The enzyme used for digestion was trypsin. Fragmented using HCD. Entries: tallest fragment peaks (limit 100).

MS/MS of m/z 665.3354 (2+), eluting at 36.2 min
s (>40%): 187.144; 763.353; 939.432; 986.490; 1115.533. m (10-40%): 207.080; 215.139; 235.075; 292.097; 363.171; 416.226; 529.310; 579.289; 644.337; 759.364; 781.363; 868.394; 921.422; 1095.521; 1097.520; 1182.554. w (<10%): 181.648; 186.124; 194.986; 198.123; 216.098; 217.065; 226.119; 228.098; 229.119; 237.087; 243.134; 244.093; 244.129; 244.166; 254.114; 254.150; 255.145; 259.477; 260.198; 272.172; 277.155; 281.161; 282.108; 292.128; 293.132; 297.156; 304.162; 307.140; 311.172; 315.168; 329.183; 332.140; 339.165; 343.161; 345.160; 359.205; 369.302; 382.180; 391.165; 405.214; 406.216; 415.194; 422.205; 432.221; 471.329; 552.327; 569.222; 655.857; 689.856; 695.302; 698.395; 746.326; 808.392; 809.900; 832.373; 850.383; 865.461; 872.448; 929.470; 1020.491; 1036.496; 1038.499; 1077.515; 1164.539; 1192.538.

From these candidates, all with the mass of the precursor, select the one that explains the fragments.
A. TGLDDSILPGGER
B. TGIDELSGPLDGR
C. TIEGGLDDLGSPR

C, TIEGGLDDLGSPR.

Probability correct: 0.99
Fragment annotation: 272.172 is y2 | 359.205 is y3 | 416.226 is y4 | 529.310 is y5 | 644.337 is y6 | 759.364 is y7 | 872.448 is y8 | 929.470 is y9 | 986.490 is y10 | 1115.533 is y11 | 215.139 is b2 | 255.145 is y2-NH3 | 1097.520 is y11-H2O | 187.144 is a2 | 229.119 is int(LD) | 243.134 is int(IE) | 244.093 is int(EGG) | 343.161 is int(GGLD)